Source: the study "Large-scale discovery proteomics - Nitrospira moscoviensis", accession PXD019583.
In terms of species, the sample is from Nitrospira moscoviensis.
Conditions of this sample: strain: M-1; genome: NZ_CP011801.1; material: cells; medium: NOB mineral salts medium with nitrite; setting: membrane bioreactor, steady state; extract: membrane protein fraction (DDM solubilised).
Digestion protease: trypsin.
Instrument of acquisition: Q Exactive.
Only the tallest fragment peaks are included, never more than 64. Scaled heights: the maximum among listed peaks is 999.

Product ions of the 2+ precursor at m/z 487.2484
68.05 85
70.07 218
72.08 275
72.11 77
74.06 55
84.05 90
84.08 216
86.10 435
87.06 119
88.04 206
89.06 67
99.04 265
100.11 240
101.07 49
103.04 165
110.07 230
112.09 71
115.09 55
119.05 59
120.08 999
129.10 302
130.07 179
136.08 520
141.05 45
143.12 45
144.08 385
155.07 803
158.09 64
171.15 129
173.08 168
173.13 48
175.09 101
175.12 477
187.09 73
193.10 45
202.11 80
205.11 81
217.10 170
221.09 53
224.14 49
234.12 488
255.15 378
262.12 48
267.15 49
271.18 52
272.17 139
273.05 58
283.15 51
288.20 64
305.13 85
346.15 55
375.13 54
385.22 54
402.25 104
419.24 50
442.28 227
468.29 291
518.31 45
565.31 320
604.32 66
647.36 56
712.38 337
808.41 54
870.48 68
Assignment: NFFYNLR (confidence 0.99)
PTMs: none
Theoretical neutral mass: 972.4818 Da
Error: +0.5 ppm
Protein match: Putative VacJ-like lipoprotein (NITMOv2_4549, A0A0K2GJ00)
Neutral mass: 972.482 Da
Explained peaks:
86.10 → immonium L/I
87.06 → a1
112.09 → immonium R-NH3
120.08 → immonium F
136.08 → immonium Y
158.09 → y1-NH3
175.12 → y1
234.12 → a2
262.12 → b2
271.18 → y2-NH3
288.20 → y2
385.22 → y3-NH3
565.31 → y4
712.38 → y5